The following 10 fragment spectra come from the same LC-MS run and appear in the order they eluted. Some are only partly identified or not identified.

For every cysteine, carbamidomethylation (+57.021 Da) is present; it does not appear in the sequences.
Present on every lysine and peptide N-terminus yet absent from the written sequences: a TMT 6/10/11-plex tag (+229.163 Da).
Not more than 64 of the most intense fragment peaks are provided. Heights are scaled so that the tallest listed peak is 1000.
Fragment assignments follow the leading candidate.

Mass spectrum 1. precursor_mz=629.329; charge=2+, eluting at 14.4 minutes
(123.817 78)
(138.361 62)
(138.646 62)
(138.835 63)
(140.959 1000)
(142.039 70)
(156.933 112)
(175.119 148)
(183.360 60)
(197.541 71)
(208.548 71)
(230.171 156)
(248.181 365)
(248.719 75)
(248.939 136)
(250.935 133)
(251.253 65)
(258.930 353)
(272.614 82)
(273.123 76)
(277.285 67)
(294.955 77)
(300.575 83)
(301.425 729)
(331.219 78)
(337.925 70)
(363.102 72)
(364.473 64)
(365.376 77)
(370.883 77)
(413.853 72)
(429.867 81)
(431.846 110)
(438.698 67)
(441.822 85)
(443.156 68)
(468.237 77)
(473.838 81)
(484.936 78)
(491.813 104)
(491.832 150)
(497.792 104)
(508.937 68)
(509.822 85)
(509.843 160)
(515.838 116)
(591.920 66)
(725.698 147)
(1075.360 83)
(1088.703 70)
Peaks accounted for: -
Peptide: not identified

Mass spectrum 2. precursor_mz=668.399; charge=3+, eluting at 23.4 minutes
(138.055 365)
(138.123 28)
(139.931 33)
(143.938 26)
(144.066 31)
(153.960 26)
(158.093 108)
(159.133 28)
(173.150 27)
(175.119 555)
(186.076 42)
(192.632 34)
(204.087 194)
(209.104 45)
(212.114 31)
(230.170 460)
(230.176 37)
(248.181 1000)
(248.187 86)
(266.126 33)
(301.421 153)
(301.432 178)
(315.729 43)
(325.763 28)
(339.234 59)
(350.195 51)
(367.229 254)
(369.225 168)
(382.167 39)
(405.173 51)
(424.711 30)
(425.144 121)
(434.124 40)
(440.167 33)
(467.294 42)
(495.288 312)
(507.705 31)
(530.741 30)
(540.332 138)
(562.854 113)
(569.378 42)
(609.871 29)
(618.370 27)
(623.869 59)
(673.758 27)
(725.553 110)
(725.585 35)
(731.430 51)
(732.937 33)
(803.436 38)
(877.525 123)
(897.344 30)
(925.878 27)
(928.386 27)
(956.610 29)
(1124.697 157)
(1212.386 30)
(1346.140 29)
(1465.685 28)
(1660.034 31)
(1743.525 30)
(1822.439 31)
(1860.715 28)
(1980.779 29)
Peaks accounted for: -
Peptide: no confident match

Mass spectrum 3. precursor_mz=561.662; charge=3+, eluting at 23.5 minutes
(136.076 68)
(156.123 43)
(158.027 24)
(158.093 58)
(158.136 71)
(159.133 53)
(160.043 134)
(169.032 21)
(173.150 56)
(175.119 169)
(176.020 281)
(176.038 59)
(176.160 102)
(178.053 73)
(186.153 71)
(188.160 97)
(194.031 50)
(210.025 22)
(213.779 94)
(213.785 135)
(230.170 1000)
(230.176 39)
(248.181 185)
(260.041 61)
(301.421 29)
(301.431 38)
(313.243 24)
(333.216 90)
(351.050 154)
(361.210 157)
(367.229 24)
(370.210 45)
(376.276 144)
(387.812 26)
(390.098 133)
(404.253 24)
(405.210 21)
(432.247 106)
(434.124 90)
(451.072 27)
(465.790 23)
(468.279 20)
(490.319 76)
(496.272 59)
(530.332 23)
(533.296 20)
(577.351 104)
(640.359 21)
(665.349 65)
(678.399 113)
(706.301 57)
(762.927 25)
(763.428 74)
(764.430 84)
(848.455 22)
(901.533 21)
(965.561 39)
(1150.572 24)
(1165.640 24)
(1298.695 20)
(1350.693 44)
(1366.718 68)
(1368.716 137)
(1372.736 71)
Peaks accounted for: [(376.28, "y1"), (490.32, "y2"), (577.35, "y3"), (678.40, "y4"), (361.21, "b1"), (432.25, "b2"), (333.22, "a1"), (404.25, "a2"), (533.30, "a3"), (230.17, "intact tag")]
Peptide: MAESKTSNK
ID confidence: fairly high, 95%
Other possibilities: none close
Modified residues: only the fixed ones
Monoisotopic mass: 1681.9641 Da
Protein match: Disks large-associated protein 1 (Dlgap1, Q9D415)

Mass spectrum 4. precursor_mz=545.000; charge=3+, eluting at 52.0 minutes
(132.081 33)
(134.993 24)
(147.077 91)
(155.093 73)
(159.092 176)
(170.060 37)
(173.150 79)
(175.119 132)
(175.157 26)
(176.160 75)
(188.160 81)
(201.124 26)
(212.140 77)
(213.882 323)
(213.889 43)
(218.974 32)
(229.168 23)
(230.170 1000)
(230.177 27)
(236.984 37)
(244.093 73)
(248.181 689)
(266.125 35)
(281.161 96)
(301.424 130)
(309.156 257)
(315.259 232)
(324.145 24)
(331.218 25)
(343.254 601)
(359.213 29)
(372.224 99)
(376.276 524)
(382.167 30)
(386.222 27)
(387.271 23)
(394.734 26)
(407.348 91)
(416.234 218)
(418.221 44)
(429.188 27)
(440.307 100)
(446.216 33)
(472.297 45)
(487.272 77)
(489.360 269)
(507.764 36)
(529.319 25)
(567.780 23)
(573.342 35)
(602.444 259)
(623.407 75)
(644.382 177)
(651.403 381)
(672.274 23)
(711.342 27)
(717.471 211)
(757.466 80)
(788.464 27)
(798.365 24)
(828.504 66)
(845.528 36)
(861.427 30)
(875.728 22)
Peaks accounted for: [(376.28, "y1"), (489.36, "y2"), (602.44, "y3"), (717.47, "y4"), (845.53, "y5"), (343.25, "b1"), (440.31, "b2"), (651.40, "b4"), (788.46, "b5"), (394.73, "b5++"), (828.50, "y5-NH3"), (386.22, "b5-NH3++"), (507.76, "b7-NH3++"), (315.26, "a1"), (623.41, "a4"), (309.16, "internal-PPN"), (446.22, "internal-PPNH"), (230.17, "intact tag")]
Peptide: LPPNHQDLLK
ID confidence: high, 99%
Other possibilities: none close
Modified residues: only the fixed ones
Monoisotopic mass: 1631.9765 Da
Protein match: Mast cell carboxypeptidase A (Cpa3, P15089)

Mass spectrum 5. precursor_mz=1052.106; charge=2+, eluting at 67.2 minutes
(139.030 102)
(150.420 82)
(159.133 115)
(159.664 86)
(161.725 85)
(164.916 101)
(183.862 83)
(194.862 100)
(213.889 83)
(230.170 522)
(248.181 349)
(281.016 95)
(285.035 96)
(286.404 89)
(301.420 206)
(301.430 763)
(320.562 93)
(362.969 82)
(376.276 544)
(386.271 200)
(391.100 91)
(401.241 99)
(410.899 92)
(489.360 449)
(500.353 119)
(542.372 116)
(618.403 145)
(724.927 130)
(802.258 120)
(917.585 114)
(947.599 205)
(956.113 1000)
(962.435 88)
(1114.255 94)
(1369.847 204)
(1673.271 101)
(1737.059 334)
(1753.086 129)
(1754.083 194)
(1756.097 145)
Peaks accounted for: -
Peptide: unknown

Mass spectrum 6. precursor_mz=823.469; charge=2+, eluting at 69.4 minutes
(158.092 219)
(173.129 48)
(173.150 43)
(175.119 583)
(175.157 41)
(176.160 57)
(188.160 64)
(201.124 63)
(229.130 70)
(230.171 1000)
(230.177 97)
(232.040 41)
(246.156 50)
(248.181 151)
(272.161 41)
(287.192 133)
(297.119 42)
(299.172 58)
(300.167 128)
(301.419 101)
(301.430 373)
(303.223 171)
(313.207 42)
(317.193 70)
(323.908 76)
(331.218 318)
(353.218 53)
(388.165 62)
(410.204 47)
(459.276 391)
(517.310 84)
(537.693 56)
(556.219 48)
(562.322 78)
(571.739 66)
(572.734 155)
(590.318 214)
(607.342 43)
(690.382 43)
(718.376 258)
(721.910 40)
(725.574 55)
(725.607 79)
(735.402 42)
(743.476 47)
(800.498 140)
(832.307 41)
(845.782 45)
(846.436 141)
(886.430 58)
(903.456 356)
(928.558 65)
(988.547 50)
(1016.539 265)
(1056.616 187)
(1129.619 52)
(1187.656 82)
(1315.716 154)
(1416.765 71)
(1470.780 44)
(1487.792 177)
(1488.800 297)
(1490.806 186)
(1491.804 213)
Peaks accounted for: [(175.12, "y1"), (246.16, "y2"), (317.19, "y3"), (517.31, "y5"), (743.48, "y7"), (800.50, "y8"), (928.56, "y9"), (1056.62, "y10"), (1187.66, "y11"), (1315.72, "y12"), (331.22, "b1"), (459.28, "b2"), (590.32, "b3"), (718.38, "b4"), (846.44, "b5"), (903.46, "b6"), (1016.54, "b7"), (1129.62, "b8"), (158.09, "y1-NH3"), (229.13, "y2-NH3"), (300.17, "y3-NH3"), (886.43, "b6-NH3"), (303.22, "a1"), (562.32, "a3"), (690.38, "a4"), (988.55, "a7"), (173.13, "internal-IS-CO"), (201.12, "internal-IS"), (272.16, "internal-SIA"), (299.17, "internal-QGL"), (388.17, "internal-QMQ"), (230.17, "intact tag")]
Peptide: TQMQQGLISIAAR
ID confidence: high, 99%
Other possibilities: none close
Modified residues: only the fixed ones
Monoisotopic mass: 1644.9184 Da
Protein match: Ral GTPase-activating protein subunit alpha-1 (Ralgapa1, Q6GYP7)

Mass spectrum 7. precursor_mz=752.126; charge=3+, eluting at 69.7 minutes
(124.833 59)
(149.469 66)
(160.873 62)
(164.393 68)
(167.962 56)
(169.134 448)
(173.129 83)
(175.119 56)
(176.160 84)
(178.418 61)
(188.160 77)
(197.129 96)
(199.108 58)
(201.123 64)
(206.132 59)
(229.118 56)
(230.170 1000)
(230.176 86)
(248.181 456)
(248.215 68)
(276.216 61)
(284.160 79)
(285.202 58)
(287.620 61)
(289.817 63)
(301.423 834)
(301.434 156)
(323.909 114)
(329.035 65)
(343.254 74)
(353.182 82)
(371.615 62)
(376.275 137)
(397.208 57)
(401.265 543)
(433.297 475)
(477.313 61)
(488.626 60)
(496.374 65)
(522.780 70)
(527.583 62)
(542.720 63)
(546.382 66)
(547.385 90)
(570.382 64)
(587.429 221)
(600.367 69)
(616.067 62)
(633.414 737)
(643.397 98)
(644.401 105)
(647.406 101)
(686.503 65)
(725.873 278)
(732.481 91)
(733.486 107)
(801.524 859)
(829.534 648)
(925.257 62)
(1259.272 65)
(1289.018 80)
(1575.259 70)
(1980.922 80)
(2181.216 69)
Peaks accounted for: [(376.28, "y1"), (433.30, "y2"), (546.38, "y3"), (633.41, "y4"), (732.48, "y5"), (829.53, "y6"), (587.43, "b1"), (686.50, "b2"), (801.52, "b3"), (401.27, "b3++"), (284.16, "internal-PVS"), (397.21, "internal-PPTT"), (230.17, "intact tag")]
Peptide: KVDPPTTVEPVSLGK
ID confidence: high, 99%
Other possibilities: none close
Modified residues: only the fixed ones
Monoisotopic mass: 2253.3553 Da
Protein match: G protein-regulated inducer of neurite outgrowth 1 (Gprin1, Q3UNH4)

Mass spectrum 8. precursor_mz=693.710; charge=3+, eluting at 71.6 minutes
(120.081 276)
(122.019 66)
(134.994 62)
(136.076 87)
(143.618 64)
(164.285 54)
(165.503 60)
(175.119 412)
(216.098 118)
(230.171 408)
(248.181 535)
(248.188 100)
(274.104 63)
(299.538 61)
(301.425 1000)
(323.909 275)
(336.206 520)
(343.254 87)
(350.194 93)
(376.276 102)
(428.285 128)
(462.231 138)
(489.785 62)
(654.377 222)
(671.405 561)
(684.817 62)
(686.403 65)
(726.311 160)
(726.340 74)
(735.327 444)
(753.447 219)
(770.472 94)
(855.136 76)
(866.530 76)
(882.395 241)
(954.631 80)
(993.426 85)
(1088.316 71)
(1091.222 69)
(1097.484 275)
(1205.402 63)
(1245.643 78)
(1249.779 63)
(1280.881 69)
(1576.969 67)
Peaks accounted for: [(175.12, "y1"), (462.23, "y4"), (735.33, "y7"), (882.40, "y8"), (1097.48, "y10"), (671.41, "b4"), (336.21, "b4++"), (770.47, "b5"), (993.43, "y9-NH3"), (654.38, "b4-NH3"), (753.45, "b5-NH3"), (866.53, "b6-NH3"), (216.10, "internal-SQ"), (274.10, "internal-SGE"), (120.08, "Imm-F"), (230.17, "intact tag")]
Peptide: RIGDVLVSQFSGESAER
ID confidence: fairly high, 90%
Other possibilities: none close
Modified residues: only the fixed ones
Monoisotopic mass: 2078.0959 Da
Protein match: A-kinase anchor protein 13 (Akap13, E9Q394)

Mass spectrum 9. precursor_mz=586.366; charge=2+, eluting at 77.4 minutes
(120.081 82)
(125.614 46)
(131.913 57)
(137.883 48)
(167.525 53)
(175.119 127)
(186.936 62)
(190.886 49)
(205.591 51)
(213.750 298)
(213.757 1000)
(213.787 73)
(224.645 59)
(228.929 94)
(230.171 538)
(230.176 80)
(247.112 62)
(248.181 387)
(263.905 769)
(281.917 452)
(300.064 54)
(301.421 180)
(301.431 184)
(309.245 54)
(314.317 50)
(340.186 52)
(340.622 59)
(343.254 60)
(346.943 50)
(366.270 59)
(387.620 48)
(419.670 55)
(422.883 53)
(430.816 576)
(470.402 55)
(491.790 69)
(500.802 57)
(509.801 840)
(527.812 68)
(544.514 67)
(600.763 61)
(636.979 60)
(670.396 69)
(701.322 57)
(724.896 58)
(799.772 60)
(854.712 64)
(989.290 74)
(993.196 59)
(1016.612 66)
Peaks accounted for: -
Peptide: none found

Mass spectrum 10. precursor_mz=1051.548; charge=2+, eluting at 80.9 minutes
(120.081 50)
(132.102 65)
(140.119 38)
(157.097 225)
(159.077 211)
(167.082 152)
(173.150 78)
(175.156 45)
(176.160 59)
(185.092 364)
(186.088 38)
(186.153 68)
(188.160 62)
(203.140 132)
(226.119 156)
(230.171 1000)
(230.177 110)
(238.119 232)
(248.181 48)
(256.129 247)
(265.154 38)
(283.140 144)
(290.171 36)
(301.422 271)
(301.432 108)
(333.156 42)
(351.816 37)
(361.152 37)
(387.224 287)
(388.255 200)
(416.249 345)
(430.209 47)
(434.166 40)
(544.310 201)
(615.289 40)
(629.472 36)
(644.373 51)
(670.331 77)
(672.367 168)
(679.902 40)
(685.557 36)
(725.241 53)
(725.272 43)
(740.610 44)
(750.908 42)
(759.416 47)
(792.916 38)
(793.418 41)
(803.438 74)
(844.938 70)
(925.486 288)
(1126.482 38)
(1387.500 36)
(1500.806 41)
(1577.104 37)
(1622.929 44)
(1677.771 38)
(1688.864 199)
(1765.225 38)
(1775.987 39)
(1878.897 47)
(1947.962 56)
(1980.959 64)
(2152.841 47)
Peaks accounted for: -
Peptide: unassigned

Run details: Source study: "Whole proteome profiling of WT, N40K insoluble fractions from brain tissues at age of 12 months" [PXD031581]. The sample was taken from Mus musculus. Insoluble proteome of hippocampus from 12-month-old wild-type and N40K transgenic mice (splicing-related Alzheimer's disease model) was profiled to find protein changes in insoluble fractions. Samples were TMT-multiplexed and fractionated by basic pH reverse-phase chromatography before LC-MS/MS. Recorded for this sample: run type: fraction series; material: hippocampus; time: 12 months of age; extract: RIPA-insoluble fraction (8 M urea, 2% SDS); tmt mix: wild type and N40K transgenic; fraction: 15. The proteins underwent trypsin digestion. These are HCD spectra acquired on Q Exactive HF.